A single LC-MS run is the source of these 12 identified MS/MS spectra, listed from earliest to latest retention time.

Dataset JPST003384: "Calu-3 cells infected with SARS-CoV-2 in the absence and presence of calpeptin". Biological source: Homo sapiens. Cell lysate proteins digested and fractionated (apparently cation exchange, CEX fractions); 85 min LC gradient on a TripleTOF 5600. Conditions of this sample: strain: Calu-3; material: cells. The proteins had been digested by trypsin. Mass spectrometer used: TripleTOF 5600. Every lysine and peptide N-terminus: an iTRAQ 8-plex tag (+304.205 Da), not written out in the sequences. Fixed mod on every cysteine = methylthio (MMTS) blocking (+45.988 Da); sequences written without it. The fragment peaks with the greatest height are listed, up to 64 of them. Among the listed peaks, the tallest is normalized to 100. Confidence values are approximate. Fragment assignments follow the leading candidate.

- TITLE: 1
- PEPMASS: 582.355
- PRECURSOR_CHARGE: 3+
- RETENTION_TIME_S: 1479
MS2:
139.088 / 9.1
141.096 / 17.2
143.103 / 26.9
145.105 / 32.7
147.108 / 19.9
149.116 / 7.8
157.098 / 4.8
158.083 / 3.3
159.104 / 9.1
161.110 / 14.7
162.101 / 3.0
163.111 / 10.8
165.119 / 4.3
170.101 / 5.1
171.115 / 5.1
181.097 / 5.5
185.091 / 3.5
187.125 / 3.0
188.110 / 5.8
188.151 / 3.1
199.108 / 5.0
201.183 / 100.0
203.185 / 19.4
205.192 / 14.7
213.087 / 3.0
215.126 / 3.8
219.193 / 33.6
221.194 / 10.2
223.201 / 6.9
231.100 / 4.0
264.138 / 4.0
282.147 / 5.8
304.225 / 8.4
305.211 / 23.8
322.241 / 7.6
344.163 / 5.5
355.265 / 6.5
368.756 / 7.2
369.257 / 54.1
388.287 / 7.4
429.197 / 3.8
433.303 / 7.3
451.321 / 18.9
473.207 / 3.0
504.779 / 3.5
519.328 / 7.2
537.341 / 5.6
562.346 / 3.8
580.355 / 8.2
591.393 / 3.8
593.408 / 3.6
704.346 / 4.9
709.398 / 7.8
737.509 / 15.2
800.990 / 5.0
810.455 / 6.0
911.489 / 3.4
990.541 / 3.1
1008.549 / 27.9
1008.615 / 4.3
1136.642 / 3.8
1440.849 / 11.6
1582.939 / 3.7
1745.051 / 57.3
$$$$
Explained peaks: precursor 1745.051, b1^2 369.257, y6 1008.549, tag ion 305.211, y1 451.321, b1 737.509, y2 580.355, y3 709.398, y1-H2O 433.303, y4 810.455, int. PTTE 429.197, y2-H2O 562.346, y6^2 504.779, y5 911.489, y6-H2O 990.541
Candidates, best first:
- KPTTEEK: very strong
Observed mass: 1744.043 Da

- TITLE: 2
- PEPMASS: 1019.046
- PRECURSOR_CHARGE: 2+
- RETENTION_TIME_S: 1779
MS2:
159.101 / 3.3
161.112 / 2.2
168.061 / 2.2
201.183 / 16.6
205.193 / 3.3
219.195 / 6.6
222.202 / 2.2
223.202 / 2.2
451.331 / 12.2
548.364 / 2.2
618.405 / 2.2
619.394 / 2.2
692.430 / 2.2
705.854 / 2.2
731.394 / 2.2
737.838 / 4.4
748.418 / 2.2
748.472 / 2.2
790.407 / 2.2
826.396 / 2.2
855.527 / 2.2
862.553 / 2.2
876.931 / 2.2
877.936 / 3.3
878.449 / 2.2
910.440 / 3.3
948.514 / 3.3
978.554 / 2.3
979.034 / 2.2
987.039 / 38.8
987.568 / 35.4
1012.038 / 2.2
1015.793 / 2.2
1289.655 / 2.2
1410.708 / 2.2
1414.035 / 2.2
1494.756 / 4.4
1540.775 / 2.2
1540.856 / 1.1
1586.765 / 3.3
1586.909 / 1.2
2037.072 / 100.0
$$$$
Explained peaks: precursor 2037.072, b11 1586.765, b6 948.514, b3 619.394, b4-NH3 731.394, b4 748.418, y4 855.527, y8 1289.655
Candidates, best first:
- SRAEAESM(+15.99)YQIK: strong
Observed mass: 2036.077 Da

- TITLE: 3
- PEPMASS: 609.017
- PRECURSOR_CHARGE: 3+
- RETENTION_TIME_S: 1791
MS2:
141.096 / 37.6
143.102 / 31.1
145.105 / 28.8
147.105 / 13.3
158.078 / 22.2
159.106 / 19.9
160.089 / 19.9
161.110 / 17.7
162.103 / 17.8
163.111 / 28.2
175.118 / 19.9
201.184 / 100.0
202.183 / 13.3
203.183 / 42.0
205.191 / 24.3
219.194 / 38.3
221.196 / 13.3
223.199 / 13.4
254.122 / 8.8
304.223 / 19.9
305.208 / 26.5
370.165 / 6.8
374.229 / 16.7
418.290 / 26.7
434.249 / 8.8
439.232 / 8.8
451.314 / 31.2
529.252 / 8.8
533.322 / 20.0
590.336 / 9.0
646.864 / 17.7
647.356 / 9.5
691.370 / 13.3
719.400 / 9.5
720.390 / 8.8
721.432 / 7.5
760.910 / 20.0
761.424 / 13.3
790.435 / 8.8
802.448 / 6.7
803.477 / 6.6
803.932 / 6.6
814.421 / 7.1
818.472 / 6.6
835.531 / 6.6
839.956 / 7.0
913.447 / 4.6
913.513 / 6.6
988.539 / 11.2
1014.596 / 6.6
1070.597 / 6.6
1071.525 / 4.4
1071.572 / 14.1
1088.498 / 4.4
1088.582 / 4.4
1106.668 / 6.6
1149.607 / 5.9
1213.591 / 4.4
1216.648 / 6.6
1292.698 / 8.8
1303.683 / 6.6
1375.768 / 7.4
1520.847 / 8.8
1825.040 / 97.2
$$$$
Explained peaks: precursor 1825.040, y1 451.314, b1 418.290, b2 533.322, y9^2 646.864, b4 719.400, b3 590.336, b5 790.435, y9 1292.698, y4-NH3 818.472, y7 1106.668
Candidates, best first:
- LDGEASINNRK: strong
Observed mass: 1824.029 Da

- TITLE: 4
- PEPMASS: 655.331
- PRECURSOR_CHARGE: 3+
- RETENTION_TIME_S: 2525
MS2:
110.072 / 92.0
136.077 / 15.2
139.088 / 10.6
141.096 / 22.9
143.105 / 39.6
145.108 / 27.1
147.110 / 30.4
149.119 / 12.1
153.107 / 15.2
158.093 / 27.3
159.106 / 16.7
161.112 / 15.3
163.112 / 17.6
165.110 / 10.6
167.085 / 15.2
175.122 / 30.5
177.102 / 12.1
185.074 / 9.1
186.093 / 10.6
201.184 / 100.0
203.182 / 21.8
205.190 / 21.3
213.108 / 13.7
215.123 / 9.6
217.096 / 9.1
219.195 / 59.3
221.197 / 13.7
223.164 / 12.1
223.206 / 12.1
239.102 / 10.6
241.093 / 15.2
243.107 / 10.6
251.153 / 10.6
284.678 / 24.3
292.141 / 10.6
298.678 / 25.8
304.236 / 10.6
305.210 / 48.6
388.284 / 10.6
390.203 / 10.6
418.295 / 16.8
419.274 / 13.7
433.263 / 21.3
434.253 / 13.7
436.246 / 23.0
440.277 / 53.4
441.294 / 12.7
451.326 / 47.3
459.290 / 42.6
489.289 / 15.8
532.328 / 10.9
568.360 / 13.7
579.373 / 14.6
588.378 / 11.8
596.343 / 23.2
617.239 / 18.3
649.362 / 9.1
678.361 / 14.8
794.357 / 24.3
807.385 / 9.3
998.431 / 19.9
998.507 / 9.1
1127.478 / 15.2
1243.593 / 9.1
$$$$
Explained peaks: imm H 110.072, tag ion 305.210, b2 459.290, y1-NH3 158.093, b3^2 298.678, y7 794.357, b3 596.343, y9 998.431, y10 1127.478, a3 568.360, y3 390.203
Candidates, best first:
- PGHLQEGFGCVVTNR: strong
Observed mass: 1962.971 Da

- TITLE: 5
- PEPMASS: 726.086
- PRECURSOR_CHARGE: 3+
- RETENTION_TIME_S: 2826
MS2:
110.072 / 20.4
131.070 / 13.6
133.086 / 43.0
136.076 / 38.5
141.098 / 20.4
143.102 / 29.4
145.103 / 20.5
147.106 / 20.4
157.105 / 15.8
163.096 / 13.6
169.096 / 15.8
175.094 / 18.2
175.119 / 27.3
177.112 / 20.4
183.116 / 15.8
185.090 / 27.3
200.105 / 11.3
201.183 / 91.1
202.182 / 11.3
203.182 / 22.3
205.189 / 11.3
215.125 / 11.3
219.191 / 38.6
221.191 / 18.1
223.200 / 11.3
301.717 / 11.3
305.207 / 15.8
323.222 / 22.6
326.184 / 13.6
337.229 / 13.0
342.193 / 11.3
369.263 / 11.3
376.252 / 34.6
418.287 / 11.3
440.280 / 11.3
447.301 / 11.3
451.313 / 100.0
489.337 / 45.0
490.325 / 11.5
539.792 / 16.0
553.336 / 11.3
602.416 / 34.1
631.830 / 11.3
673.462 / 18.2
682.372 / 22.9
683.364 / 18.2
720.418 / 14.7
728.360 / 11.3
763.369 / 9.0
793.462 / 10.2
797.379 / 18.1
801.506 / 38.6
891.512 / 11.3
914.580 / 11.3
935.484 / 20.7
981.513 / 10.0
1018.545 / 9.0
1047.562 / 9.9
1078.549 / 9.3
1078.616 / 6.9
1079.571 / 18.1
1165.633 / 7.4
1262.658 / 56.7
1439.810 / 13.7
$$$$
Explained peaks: y11 1262.658, b2 489.337, b5 801.506, b1 376.252, b3 602.416, y1 175.119, y5 682.372, imm H 110.072, b4 673.462, y6 797.379, y9^2 539.792, precursor-NH3^3 720.418, b6 914.580, y11^2 631.830, y8 981.513, y9 1078.549
Candidates, best first:
- ALIAQLPSPAIDHEQLR: very strong
Observed mass: 2175.236 Da

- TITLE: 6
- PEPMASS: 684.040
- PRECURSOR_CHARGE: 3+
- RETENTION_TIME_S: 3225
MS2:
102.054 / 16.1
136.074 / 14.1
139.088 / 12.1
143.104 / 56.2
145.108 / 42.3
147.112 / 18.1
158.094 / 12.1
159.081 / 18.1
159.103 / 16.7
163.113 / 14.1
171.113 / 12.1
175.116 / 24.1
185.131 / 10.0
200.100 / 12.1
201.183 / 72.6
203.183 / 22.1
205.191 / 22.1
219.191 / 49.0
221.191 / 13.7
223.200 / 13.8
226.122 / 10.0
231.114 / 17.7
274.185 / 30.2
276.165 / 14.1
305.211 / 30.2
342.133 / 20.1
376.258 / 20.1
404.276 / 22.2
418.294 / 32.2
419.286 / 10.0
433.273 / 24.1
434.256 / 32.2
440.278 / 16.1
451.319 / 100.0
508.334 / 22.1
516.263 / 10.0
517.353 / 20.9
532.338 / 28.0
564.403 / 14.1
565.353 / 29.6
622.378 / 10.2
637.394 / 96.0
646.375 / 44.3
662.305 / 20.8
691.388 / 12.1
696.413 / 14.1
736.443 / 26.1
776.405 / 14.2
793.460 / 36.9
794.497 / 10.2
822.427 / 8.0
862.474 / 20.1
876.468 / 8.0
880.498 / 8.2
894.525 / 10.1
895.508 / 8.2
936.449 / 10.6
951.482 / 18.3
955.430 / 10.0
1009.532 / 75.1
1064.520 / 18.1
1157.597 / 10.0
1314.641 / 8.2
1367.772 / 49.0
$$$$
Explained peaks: y1 451.319, y2 637.394, b7 1009.532, b4 646.375, b5 793.460, tag ion 305.211, b3 532.338, b2 433.273, b6-H2O 862.474, imm E 102.054, y5 894.525, b6 880.498, b10 1314.641
Candidates, best first:
- AGVNFSEFTGVWK: strong
Observed mass: 2049.098 Da

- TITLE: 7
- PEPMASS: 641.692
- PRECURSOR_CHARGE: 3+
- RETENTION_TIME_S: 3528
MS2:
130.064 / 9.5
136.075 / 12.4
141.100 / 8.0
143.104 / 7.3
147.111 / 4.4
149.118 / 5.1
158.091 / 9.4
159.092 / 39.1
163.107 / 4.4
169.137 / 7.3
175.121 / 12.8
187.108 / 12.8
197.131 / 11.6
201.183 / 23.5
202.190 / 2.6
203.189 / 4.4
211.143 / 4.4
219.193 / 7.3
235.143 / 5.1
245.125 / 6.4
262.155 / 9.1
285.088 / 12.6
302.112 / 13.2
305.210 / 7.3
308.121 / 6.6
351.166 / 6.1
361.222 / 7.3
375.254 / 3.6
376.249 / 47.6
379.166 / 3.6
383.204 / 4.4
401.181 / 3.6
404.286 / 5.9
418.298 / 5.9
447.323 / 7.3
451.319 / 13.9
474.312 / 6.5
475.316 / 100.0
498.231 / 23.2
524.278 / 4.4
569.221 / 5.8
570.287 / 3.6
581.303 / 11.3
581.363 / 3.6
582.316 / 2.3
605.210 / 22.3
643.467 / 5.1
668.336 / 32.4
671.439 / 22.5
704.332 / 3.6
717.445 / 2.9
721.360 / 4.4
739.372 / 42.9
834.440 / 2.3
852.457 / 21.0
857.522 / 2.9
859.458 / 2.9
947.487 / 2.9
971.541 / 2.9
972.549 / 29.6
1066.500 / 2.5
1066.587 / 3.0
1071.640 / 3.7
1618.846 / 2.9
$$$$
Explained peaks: b2 475.316, b1 376.249, y7 739.372, imm W 159.092, y6 668.336, b6 972.549, int. PVWD 498.231, b4 671.439, y8 852.457, int. WD 302.112, int. VS 187.108, y1 175.121, imm Y 136.075, y5 581.303, y1-NH3 158.091, y2 262.155, a2 447.323, tag ion 305.210, y3 361.222, int. SGY 308.121, y2-NH3 245.125, y4 524.278, y7-H2O 721.360, int. VWD 401.181, b5 857.522, y8-H2O 834.440
Candidates, best first:
- AVPVWDVLASGYVSR: very strong
Observed mass: 1922.054 Da

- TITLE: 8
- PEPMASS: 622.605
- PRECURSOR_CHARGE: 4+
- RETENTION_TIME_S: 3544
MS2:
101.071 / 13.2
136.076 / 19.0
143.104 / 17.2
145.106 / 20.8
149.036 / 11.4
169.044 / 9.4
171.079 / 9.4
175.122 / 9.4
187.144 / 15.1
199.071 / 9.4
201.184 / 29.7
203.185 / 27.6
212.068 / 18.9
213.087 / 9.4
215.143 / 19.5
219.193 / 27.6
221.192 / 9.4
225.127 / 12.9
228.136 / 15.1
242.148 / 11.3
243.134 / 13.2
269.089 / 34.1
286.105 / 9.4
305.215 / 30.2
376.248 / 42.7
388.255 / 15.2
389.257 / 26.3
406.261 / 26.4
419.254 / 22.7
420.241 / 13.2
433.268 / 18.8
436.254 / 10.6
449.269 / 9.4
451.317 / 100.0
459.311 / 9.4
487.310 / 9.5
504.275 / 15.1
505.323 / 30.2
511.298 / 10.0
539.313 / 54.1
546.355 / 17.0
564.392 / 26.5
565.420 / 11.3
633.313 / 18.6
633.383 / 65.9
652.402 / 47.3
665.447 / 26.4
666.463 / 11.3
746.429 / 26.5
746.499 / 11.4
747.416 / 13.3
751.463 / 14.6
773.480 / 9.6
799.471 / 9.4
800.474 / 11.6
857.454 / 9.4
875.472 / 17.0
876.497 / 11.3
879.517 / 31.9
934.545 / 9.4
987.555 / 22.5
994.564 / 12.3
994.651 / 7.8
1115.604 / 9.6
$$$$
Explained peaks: y1 451.317, b3 633.383, y7-H2O^2 539.313, b2 505.323, y2 564.392, b1 406.261, y3 665.447, imm Q 101.071, b2-H2O 487.310, b6 934.545
Candidates, best first:
- TVQLTSSELESTLETLK: strong
Observed mass: 2486.391 Da

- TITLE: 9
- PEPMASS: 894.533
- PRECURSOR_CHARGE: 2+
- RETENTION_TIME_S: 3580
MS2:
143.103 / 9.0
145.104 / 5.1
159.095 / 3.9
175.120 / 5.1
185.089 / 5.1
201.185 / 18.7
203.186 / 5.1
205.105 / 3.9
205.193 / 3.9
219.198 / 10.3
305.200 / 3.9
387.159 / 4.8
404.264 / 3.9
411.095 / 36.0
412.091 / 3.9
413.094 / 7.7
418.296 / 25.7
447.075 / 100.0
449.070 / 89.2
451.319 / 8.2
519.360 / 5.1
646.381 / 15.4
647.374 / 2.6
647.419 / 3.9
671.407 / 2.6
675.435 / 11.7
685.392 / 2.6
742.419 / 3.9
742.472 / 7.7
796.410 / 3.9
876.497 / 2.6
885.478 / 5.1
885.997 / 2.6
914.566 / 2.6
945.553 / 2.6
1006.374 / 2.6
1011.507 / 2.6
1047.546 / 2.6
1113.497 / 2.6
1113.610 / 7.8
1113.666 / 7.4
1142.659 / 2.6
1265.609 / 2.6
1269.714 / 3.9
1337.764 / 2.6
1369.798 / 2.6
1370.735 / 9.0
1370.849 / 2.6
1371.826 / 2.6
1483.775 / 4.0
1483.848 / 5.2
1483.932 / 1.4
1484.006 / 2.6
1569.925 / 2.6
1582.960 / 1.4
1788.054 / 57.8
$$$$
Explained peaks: precursor 1788.054, b1 418.296, y6 646.381, b4 675.435, y11 1113.610, y1 175.120, y13 1269.714, b7 914.566, y9 945.553, b9 1142.659
Candidates, best first:
- LTGVPAALDLITSGR: strong
Observed mass: 1787.051 Da

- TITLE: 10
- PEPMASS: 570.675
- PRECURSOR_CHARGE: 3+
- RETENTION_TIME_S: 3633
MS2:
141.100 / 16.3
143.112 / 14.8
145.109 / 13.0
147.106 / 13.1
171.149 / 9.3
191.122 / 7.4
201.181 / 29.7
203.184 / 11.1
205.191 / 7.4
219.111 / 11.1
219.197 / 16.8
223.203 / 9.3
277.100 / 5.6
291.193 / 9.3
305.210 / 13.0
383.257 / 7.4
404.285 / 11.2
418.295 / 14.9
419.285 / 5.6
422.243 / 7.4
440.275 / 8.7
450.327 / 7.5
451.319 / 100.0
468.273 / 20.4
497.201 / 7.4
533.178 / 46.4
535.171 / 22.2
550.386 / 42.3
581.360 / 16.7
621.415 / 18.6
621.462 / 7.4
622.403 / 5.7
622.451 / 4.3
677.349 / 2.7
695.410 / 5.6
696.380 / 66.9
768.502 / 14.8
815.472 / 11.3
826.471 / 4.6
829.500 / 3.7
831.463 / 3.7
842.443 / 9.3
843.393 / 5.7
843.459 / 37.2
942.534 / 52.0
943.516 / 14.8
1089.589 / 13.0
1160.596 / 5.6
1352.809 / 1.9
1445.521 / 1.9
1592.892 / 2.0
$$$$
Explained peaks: y1 451.319, b3 696.380, b5 942.534, y2 550.386, b4 843.459, b1 468.273, y3 621.415, b2 581.360, y4 768.502, tag ion 305.210, b6 1089.589, int. FA 219.111, a1 440.275
Candidates, best first:
- YLDFVFAVK: very strong
Observed mass: 1709.003 Da

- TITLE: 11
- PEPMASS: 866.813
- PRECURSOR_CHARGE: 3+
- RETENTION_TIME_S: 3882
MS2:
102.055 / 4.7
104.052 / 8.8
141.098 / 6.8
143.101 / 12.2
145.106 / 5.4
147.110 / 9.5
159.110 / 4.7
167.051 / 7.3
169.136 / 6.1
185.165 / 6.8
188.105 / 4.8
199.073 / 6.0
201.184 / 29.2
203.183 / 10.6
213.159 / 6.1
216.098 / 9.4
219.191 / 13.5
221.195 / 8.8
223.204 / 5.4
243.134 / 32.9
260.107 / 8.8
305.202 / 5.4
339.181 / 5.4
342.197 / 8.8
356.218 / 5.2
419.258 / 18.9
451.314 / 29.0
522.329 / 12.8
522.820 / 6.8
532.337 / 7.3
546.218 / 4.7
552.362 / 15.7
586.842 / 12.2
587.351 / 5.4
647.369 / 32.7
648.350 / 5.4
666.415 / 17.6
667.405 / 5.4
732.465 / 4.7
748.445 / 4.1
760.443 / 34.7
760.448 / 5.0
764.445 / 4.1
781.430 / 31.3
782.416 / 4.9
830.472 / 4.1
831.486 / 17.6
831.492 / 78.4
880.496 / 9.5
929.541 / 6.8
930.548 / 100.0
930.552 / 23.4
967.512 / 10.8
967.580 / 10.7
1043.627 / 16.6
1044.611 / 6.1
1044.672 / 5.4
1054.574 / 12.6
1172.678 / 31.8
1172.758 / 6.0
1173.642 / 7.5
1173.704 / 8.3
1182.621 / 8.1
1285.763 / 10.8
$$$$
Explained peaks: b3 647.369, b8 1172.678, y4 781.430, y1 451.314, b6 930.552, b1 419.258, b5 831.486, y3 666.415, b7 1043.627, y2 552.362, y7 1054.574, b9 1285.763, y5 880.496, imm M 104.052, y8 1182.621, b2 532.337, int. LEL 356.218, b4 760.448, imm E 102.055
Candidates, best first:
- NLDLAVLELMQSSVDNTK: very strong
Observed mass: 2597.417 Da

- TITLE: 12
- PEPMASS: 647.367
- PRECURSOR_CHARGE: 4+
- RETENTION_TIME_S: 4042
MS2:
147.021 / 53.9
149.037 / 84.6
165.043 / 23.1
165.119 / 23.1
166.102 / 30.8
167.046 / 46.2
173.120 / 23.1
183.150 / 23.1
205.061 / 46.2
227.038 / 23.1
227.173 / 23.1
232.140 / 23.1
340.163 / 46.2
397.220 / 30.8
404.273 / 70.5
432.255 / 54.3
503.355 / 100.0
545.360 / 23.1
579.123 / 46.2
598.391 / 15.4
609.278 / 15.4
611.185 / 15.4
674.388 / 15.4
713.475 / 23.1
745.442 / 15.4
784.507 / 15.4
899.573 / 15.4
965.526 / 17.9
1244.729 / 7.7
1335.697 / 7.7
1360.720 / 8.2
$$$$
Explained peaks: b2 503.355, y4 432.255, int. PNQ 340.163, y2 232.140, b4 713.475, y6 674.388
Candidates, best first:
- VVPLADIITPNQFEAELLSGR: strong
Observed mass: 2585.439 Da